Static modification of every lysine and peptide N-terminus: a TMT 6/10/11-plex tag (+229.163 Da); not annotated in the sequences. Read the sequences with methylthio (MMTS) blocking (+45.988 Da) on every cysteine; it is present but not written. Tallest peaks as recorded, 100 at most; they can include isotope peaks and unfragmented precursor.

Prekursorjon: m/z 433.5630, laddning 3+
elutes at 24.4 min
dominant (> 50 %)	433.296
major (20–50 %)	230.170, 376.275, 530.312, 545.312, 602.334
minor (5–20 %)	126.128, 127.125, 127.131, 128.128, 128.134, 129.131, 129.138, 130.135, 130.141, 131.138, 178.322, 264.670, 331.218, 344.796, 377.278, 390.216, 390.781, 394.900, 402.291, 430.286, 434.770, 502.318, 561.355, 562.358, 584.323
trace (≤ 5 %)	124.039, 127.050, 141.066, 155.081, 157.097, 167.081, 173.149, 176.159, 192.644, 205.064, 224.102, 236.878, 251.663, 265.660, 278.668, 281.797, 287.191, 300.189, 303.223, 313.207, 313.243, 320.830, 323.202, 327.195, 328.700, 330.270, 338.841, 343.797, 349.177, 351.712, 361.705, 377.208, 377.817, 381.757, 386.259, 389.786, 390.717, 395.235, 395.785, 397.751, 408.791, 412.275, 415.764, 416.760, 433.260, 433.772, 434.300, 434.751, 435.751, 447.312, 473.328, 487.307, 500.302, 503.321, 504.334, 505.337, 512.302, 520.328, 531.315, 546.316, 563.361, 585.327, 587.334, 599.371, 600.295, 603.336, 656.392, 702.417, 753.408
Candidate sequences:
* TVDGPS[+79.9663]GK	99%
Calculated mass: 1297.6685 Da
Error: -1.0 ppm
Matched intensity: 46%
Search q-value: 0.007
Neutral mass: 1297.667 Da
Fragment annotation: 126.128: reporter; 127.125: reporter; 127.131: reporter; 128.128: reporter; 128.134: reporter; 129.131: reporter; 129.138: reporter; 130.135: reporter; 130.141: reporter; 131.138: reporter; 230.170: intact tag; 251.663: y3-H3PO4(2+); 300.189: y4-H3PO4(2+); 303.223: a1; 328.700: y5-H3PO4(2+); 331.218: b1; 349.177: y4(2+); 376.275: y1; 377.278: y1+i; 402.291: a2; 412.275: b2-H2O; 430.286: b2; 502.318: y3-H3PO4; 503.321: y3-H3PO4+i; 545.312: b3; 546.316: b3+i; 584.323: b4-H2O; 585.327: b4-H2O+i; 599.371: y4-H3PO4; 600.295: y3; 602.334: b4; 603.336: b4+i; 656.392: y5-H3PO4

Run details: In terms of species, the sample is from Mus musculus. Experimental condition: strain: C57BL/6J; material: quadriceps muscle; extract: TiO2 phosphopeptide enrichment (acetyl-lysine flow-through); sex: female; mixed groups: young, aged, aged + Corylin, pooled reference. Proteins were proteolysed with trypsin. Tandem mass spectra were obtained on Orbitrap Fusion Lumos.